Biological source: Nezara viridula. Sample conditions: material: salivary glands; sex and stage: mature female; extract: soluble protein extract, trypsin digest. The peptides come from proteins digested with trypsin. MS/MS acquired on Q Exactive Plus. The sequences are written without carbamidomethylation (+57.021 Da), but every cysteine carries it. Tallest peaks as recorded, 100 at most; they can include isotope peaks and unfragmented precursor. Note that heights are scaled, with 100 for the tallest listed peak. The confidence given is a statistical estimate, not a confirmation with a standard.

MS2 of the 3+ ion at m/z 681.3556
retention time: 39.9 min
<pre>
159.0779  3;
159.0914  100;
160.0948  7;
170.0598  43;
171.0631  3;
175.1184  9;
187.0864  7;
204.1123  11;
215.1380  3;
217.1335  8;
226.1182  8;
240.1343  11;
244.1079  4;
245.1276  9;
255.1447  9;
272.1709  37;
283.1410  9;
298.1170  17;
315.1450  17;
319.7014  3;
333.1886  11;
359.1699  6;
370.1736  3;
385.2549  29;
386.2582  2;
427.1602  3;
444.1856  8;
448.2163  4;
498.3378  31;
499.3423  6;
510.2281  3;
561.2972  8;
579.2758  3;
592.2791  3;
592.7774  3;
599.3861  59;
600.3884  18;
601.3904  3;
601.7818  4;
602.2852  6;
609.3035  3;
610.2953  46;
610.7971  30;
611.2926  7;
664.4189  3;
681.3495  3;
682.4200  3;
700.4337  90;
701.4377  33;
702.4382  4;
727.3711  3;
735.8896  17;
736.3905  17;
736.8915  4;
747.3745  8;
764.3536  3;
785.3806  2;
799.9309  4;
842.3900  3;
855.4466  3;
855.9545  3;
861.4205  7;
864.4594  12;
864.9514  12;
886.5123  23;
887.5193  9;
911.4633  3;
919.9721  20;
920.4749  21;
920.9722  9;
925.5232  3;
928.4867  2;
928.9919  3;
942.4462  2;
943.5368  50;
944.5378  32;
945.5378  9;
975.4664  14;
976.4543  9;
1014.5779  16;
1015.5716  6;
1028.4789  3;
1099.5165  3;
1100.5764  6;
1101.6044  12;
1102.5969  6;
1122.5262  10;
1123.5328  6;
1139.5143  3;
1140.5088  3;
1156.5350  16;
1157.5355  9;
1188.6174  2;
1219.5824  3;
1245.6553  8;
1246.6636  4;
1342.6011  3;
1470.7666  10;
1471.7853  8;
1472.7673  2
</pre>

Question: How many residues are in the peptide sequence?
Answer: Residues: 18.

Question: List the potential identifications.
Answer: WQEKPQGSSAGWTTLLPR [0.99]

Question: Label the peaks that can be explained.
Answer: 159.0914 imm. W, 700.4337 y6, 599.3861 y5, 943.5368 y8, 272.1709 y2, 701.4377 y6 iso1, 944.5378 y8 iso1, 498.3378 y4, 385.2549 y3, 886.5123 y7, 920.4749 y17-NH3++ iso1, 919.9721 y17-NH3++, 600.3884 y5 iso1, 298.1170 b2-NH3, 735.8896 y14++, 736.3905 y14++ iso1, 315.1450 b2, 1156.5350 b11, 1014.5779 y9, 1101.6044 y10, 864.4594 y16++, 1470.7666 y14, 887.5193 y7 iso1, 255.1447 y2-NH3, 945.5378 y8 iso2, 175.1184 y1, 1157.5355 b11 iso1, 920.9722 y17-NH3++ iso2, 283.1410 int(PQG), 226.1182 int(PQ), 444.1856 b3, 1245.6553 y12, 160.0948 imm. W iso1, 499.3423 y4 iso1, 244.1079 int(GW), 1246.6636 y12 iso1, 702.4382 y6 iso2, 799.9309 y15++, 736.8915 y14++ iso2, 855.4466 y16-H2O++, 1099.5165 b10, 1139.5143 b11-NH3, 427.1602 b3-NH3, 159.0779 int(SA), 681.3495 parent+++, 1028.4789 b9, 215.1380 int(TL), 1342.6011 b12, 855.9545 y16-H2O++ iso1, 601.3904 y5 iso2, 925.5232 y8-H2O, 1140.5088 b11-NH3 iso1, 727.3711 y14-NH3++, 928.9919 y17++ iso1, 370.1736 int(PQGS), 764.3536 b14-NH3++, 386.2582 y3 iso1, 928.4867 y17++

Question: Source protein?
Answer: RNA helicase (NEZAVI_LOCUS8454, A0A9P0HBF6), residues 160 to 177.

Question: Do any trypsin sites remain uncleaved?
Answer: None were missed.